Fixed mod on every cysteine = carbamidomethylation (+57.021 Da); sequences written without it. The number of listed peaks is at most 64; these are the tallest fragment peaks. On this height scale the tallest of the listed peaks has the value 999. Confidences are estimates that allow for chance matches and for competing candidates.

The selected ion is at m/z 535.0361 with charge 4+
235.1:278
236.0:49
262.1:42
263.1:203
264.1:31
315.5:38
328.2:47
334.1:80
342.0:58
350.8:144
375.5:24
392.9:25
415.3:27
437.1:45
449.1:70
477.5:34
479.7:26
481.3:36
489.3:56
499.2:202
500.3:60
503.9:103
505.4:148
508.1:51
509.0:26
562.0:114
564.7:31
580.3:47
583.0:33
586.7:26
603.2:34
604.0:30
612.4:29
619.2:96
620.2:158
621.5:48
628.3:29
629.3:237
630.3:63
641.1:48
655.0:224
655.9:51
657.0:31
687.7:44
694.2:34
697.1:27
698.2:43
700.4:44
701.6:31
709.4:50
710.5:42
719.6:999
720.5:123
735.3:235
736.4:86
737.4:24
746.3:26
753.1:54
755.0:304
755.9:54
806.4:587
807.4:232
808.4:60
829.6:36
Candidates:
1. KSDANLAEADIIVVN[Deamidated]GHEIK (confidence 90%)
Modified residues: deamidation on N15
Calculated monoisotopic mass: 2136.1063 Da
Intensity explained: 51%
Protein match: Glyceraldehyde-3-phosphate dehydrogenase (gapC, Q43311)
Residues: 68-87
Order taken from the database: K1-L6, I12-G16, H17-K20
Labelled peaks:
235.1:278 "?"
236.0:49 "?"
262.1:42 "?"
263.1:203 "?"
264.1:31 "?"
315.5:38 "?"
328.2:47 "?"
334.1:80 "?"
342.0:58 "?"
350.8:144 "b7^2"
375.5:24 "?"
392.9:25 "?"
415.3:27 "?"
437.1:45 "?"
449.1:70 "?"
477.5:34 "?"
479.7:26 "?"
481.3:36 "?"
489.3:56 "?"
499.2:202 "b5-NH3 or b10-H2O^2"
500.3:60 "?"
503.9:103 "y14^3"
505.4:148 "y9^2"
508.1:51 "?"
509.0:26 "?"
562.0:114 "y10^2"
564.7:31 "?"
580.3:47 "?"
583.0:33 "?"
586.7:26 "?"
603.2:34 "?"
604.0:30 "?"
612.4:29 "?"
619.2:96 "y11^2"
620.2:158 "?"
621.5:48 "?"
628.3:29 "?"
629.3:237 "b6"
630.3:63 "b6 isotope"
641.1:48 "?"
655.0:224 "y12^2"
655.9:51 "?"
657.0:31 "?"
687.7:44 "?"
694.2:34 "?"
697.1:27 "?"
698.2:43 "?"
700.4:44 "b7"
701.6:31 "?"
709.4:50 "?"
710.5:42 "?"
719.6:999 "y13^2"
720.5:123 "?"
735.3:235 "?"
736.4:86 "?"
737.4:24 "?"
746.3:26 "?"
753.1:54 "?"
755.0:304 "y14^2"
755.9:54 "?"
806.4:587 "b16^2"
807.4:232 "?"
808.4:60 "?"
829.6:36 "?"

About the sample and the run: Sample from Euglena gracilis. Cleavage enzyme: trypsin. These are CID spectra acquired on LTQ Orbitrap Velos. The fragment scans are low resolution (about ±0.5 m/z).